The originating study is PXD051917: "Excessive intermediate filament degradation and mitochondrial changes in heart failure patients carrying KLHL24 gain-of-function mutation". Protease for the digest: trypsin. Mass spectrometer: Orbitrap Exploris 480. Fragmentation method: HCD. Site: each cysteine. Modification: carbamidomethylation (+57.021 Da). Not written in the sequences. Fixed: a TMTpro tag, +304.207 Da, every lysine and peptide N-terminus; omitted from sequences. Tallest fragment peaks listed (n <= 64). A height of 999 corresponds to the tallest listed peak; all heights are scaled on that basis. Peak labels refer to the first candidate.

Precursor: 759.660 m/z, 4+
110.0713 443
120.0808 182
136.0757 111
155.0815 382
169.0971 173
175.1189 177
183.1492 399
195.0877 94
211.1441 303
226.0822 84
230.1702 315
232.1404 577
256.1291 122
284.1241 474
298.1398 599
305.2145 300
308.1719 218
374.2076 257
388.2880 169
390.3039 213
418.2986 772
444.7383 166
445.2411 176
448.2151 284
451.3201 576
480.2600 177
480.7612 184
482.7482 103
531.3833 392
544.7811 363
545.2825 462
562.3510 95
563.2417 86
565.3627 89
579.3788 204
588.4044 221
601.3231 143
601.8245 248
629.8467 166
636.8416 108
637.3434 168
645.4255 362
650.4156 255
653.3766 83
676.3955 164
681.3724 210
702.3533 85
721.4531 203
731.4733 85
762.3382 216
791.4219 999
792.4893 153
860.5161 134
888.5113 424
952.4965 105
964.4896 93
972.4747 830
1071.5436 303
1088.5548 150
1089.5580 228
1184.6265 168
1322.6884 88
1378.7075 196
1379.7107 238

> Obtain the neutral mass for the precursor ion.
In daltons, 3034.611, from (m/z − 1.00728) × 4.

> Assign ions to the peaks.
- y10, 972.4747
- b1, 418.2986
- y2, 232.1404
- int. EPG, 284.1241
- imm H, 110.0713
- b6, 888.5113
- b2, 531.3833
- b4, 645.4255
- y11, 1071.5436
- whole tag, 305.2145
- y4, 448.2151
- int. PIY, 374.2076
- y14 iso1, 1379.7107
- b3, 588.4044
- int. IGH, 308.1719
- y8, 762.3382
- a1, 390.3039
- int. PIYIGH, 681.3724
- y14, 1378.7075
- y1, 175.1189
- y12, 1184.6265
- a6, 860.5161
- imm Y, 136.0757
- y5, 563.2417

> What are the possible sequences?
ILGGNEPGEPIYIGHIVPLGAADTDGR
Assignment confidence: high, 99%

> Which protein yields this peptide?
Membrane-associated guanylate kinase, WW and PDZ domain-containing protein 1 (MAGI1, Q96QZ7), residues 855 to 881.